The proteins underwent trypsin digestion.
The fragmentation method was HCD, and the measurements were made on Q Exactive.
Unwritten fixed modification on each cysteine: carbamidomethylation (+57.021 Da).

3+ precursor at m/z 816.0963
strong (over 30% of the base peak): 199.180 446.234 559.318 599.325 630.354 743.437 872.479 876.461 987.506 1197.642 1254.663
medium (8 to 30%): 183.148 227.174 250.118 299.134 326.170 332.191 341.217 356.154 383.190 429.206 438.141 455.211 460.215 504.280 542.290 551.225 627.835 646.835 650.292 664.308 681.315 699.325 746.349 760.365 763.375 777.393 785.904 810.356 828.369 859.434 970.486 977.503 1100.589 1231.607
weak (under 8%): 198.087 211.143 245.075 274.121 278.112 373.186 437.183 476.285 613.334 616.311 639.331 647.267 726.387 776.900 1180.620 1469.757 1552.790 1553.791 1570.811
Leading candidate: LINYCLVTGGTGPLDELAINGQK - 90%
Mods: only the fixed ones | Chemical formula: C107H176N28O35S | Explained intensity: 87% | Backbone bonds with an ion: 17 of 22
Fragment annotation: y3 at 332.191; y4 at 446.234; y5 at 559.318; y6 at 630.354; y7 at 743.437; y8 at 872.479; y9 at 987.506; y10 at 1100.589; y11 at 1197.642; y11 2+ at 599.325; y12 at 1254.663; y12 2+ at 627.835; y15 at 1469.757; y16 at 1570.811; y16 2+ at 785.904; b2 at 227.174; b3 at 341.217; b4 at 504.280; b5 at 664.308; b6 at 777.393; b7 at 876.461; b8 at 977.503; y4-NH3 at 429.206; y5-NH3 at 542.290; y6-NH3 at 613.334; y9-NH3 at 970.486; y11-NH3 at 1180.620; y16-H2O at 1552.790; y16-H2O 2+ at 776.900; b6-NH3 at 760.365; b7-NH3 at 859.434; b12-H2O at 1231.607; a2 at 199.180; a4 at 476.285; int. PL-CO at 183.148; int. PL at 211.143; int. DE at 245.075; int. NY-CO at 250.118; int. CL at 274.121; int. NY at 278.112; int. PLD at 326.170; int. CLV at 373.186; int. GPLD at 383.190; int. YCL at 437.183; int. NYC at 438.141; int. PLDE at 455.211; int. INYC at 551.225; int. PLDELA at 639.331; y16-H2O M+1 at 1553.791